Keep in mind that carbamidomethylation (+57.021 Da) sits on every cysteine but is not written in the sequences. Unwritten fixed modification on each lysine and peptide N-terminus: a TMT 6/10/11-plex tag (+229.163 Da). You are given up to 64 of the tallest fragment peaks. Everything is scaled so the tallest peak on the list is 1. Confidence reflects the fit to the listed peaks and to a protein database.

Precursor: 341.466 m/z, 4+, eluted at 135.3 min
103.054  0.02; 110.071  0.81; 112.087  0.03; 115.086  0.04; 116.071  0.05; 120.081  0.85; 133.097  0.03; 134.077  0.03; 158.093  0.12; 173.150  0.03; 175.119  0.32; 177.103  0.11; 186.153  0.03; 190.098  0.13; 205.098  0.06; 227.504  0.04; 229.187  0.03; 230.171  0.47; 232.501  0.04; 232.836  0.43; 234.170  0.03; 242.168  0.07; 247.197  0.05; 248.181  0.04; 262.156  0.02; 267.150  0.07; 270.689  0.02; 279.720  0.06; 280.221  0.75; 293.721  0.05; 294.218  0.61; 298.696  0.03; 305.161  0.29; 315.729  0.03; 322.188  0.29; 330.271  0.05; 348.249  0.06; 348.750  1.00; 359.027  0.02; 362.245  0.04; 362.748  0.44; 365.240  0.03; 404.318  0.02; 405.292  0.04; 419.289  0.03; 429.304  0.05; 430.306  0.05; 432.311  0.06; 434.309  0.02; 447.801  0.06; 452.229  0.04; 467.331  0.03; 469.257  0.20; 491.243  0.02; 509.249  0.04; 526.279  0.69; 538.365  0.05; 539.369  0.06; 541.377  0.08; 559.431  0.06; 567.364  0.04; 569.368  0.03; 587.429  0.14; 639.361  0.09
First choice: KHLGFFR [0.99]
Share of listed intensity explained: 60%
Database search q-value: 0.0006
Taxon: Mus musculus
Neutral mass: 1361.835 Da
Ion assignments: y1 175.119; y2 322.188; y3 469.257; y4 526.279; y5 639.361; b1 587.429; b1²⁺ 294.218; b2²⁺ 362.748; b2³⁺ 242.168; b3²⁺ 419.289; b4²⁺ 447.801; y1-NH3 158.093; y2-NH3 305.161; y3-NH3 452.229; y4-NH3 509.249; a1 559.431; int(GF-CO) 177.103; int(GF) 205.098; imm H 110.071; imm R-NH3 112.087; imm F 120.081; tag ion 230.171

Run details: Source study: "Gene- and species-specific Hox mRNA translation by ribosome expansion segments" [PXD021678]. Sample species: Mus musculus. Conditions of this sample: strain: C3H/10T1/2; material: cell lysate; extract: 4xS1m aptamer RNA pulldown, RNase A eluate. Protease for the digest: trypsin. Spectra were acquired by HCD fragmentation; the instrument was LTQ Orbitrap Elite.